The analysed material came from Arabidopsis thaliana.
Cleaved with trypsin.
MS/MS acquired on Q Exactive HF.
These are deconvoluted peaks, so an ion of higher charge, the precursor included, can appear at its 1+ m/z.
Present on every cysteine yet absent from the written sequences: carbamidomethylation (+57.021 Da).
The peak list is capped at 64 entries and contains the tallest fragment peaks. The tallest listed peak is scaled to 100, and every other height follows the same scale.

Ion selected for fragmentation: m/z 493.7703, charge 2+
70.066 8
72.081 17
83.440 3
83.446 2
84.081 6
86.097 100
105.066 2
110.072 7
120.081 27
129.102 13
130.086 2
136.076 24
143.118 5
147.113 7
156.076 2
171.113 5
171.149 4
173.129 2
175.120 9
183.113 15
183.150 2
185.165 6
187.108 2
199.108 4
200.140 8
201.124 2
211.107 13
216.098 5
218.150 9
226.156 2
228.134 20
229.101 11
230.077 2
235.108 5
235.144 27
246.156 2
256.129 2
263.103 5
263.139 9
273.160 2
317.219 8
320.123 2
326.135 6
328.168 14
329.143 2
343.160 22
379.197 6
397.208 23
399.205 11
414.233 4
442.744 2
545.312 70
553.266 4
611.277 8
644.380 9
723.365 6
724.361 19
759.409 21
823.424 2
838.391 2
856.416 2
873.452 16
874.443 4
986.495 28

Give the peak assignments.
70.066 -> immonium P | 72.081 -> immonium V | 84.081 -> immonium K-NH3 | 86.097 -> immonium L/I | 129.102 -> y1-H2O | 130.086 -> y1-NH3 | 143.118 -> VA-CO internal | 147.113 -> y1 | 171.113 -> VA internal | 200.140 -> a2 | 201.124 -> y2-NH3 | 211.107 -> b2-NH3 | 218.150 -> y2 | 228.134 -> b2 | 229.101 -> PM internal | 230.077 -> ND internal | 273.160 -> y5 2+ | 317.219 -> y3 | 326.135 -> b3-NH3 | 328.168 -> VPM internal | 343.160 -> b3 | 399.205 -> PMVA internal | 545.312 -> y5 | 644.380 -> y6 | 759.409 -> y7 | 856.416 -> y8-NH3 | 873.452 -> y8

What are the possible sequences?
LNDVPMVAK
Posterior probability: 0.99

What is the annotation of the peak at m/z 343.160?
m/z 343.160 is due to b3, that is, the first 3 residues (LND), charge 1+.

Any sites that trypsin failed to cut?
None were missed.